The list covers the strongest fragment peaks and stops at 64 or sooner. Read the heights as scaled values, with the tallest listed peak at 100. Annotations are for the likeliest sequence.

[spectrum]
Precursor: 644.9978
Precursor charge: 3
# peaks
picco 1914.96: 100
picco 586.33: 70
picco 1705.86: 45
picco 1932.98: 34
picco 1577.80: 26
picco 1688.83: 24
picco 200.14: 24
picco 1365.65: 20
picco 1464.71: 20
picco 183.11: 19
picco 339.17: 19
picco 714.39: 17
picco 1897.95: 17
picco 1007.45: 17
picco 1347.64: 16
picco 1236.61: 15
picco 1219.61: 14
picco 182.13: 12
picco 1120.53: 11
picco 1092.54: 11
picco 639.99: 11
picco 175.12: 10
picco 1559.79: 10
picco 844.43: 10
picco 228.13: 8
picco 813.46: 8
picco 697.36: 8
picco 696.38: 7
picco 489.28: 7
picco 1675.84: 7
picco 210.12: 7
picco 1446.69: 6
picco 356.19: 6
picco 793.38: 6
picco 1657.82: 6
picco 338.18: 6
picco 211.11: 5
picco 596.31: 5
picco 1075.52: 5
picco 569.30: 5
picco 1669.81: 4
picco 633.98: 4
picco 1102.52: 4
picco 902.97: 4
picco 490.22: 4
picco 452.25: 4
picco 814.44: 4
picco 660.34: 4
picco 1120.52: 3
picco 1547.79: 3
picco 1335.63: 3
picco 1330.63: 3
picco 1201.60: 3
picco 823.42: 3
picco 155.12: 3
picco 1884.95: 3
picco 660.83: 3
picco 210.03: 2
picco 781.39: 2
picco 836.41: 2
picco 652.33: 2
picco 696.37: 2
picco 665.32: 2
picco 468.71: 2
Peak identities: no ion series assigned
Rank 1: unknown
Observed mass: 1931.972 Da

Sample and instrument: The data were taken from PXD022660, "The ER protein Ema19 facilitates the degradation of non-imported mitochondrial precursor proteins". The study's record names Chlamydomonas reinhardtii and Saccharomyces cerevisiae. Recorded for this sample: material: cell lysate; medium: full medium with 2% glucose; extract: GFP-Trap co-immunoprecipitation, on-bead tryptic digest. The peptides come from proteins digested with trypsin. These spectra were measured on Q Exactive HF. The software merged each recognised isotope cluster into one peak at charge 1.